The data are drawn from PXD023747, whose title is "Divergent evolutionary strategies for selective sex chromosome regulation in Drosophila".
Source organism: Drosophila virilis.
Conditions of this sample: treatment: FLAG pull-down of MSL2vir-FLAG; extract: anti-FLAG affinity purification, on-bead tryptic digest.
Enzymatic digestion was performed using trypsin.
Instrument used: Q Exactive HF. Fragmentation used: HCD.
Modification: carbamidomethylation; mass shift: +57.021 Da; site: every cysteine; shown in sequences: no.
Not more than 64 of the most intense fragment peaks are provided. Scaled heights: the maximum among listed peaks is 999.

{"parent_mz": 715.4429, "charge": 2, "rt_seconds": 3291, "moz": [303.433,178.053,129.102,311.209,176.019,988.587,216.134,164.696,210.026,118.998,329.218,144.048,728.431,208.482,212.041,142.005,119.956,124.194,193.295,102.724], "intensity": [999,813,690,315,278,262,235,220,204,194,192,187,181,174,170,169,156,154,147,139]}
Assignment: SKLILFPINEKK
How sure: 90%
PTMs: none | Chemical formula: C68H116N16O17 | Calculated monoisotopic mass: 1428.8704 Da | Mass error: +0.6 ppm | Matched intensity: 32% | Protein match: Large ribosomal subunit protein eL13 (Dvir\GJ17923, B4M9F1) | Organism: Drosophila virilis
Peaks accounted for:
| m/z | ion |
|---|---|
| 129.102 | y1-H2O+ |
| 311.209 | b3-H2O+ |
| 988.587 | y8+ |
| 216.134 | b2+ |
| 329.218 | b3+ |
| 728.431 | y6+ |